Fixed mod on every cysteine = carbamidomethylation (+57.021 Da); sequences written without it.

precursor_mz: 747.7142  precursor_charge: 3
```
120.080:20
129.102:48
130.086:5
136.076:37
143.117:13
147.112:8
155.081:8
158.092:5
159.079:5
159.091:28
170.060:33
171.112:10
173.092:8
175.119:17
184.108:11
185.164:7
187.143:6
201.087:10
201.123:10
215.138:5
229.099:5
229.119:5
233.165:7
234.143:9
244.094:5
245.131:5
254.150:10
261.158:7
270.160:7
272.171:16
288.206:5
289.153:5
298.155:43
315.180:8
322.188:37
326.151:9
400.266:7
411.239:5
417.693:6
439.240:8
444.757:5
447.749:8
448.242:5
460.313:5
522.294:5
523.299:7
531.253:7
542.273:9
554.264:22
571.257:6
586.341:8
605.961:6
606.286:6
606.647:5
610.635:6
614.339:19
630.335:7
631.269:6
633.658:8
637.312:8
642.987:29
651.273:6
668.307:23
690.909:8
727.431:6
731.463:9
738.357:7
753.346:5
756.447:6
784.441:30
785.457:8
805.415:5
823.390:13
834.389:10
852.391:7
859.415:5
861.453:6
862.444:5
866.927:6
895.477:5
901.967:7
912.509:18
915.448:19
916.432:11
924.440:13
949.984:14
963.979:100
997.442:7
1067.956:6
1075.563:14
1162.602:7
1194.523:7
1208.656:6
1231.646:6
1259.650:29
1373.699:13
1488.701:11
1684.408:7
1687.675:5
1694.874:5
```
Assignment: no confident match

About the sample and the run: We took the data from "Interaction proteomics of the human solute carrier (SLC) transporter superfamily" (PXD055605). Species: Homo sapiens. Sample details: strain: HEK 293 Jump In T-REx; material: cells; genotype: overexpression of strep-HA-tagged SLC15A3; treatment: doxycycline induction; dose: 1 µg/mL doxycycline; time: 24 h induction; medium: high-glucose DMEM with 10% FBS; extract: StrepTactin affinity purification. The protease here was trypsin. The spectra come from Q Exactive, and fragmentation was by HCD.